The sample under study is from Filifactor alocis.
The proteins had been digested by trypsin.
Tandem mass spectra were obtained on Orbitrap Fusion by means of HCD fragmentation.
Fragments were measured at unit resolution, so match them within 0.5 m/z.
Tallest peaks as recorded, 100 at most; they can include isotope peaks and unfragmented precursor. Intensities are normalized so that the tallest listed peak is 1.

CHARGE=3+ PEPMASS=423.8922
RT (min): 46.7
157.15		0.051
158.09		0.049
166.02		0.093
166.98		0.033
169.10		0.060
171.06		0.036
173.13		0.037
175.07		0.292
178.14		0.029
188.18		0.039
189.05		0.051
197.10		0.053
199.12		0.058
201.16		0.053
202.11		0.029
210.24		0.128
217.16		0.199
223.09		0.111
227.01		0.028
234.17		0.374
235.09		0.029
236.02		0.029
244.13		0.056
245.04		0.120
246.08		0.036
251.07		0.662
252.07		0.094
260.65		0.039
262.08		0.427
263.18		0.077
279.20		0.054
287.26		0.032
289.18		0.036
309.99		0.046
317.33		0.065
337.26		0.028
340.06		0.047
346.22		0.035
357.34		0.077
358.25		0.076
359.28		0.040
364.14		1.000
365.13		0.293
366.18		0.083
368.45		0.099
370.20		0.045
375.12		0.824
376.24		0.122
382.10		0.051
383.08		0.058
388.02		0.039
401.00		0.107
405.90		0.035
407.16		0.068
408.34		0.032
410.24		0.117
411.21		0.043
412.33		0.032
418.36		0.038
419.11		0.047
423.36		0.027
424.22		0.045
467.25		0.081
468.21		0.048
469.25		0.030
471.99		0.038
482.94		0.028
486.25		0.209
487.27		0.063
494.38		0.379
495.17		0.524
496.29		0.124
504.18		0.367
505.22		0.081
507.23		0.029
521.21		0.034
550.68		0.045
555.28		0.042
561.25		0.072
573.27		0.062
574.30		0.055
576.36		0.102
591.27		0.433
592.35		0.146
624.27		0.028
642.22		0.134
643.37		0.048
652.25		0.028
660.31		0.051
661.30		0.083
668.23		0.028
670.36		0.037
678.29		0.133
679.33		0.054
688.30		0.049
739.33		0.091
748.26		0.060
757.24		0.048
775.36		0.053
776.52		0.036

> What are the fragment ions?
175.07 y1, 262.08 y2, 375.12 y3, 504.18 y4, 591.27 y5, 678.29 y6, 775.36 y7, 251.07 b2, 364.14 b3, 495.17 b4, 245.04 y2-NH3, 486.25 y4-H2O, 223.09 a2, 467.25 a4, 661.30 b6-H2O or y6-NH3, 365.13 b3 M+1, 376.24 y3 M+1, 487.27 y4-H2O M+1, 496.29 b4 M+1, 505.22 y4 M+1

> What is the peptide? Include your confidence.
LHIMPSSELSR
Estimated confidence: 99%